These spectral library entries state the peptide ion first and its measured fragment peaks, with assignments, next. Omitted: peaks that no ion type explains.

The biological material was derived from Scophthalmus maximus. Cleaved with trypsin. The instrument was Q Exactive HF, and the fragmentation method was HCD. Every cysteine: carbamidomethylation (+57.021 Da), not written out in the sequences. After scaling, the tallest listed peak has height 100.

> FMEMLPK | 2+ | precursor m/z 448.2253
```text
120.0807|100% "imm F";
129.1023|10% "y(1)-H2O";
130.0865|4% "y(1)-NH3";
147.1124|10% "y(1)";
226.1553|8% "y(2)-H2O";
244.1655|54% "y(2)";
251.1214|34% "a(2)";
261.0908|8% "int ME";
279.1165|6% "b(2)";
357.2489|6% "y(3)";
392.1301|6% "int MEM";
408.1604|4% "b(3)";
488.2883|7% "y(4)";
599.3234|4% "y(5)-H2O";
617.3332|27% "y(5)";
748.3714|21% "y(6)"
```
Confidence: very strong

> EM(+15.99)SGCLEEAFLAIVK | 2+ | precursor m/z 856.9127
```text
120.0808|100% "imm F";
129.1024|26% "y(1)-H2O";
130.0863|16% "y(1)-NH3";
133.0434|14% "imm C(cam)";
147.1127|30% "y(1)";
213.0882|15% "b(2)-CH4SO";
246.1814|15% "y(2)";
259.0741|13% "b(2)-H2O";
277.0882|12% "b(2)";
430.3022|12% "y(4)";
543.3874|11% "y(5)";
761.4939|12% "y(7)";
890.5334|25% "y(8)";
1019.5765|43% "y(9)";
1132.6631|17% "y(10)";
1133.6697|17% "y(10) 13C"
```
Confidence: very strong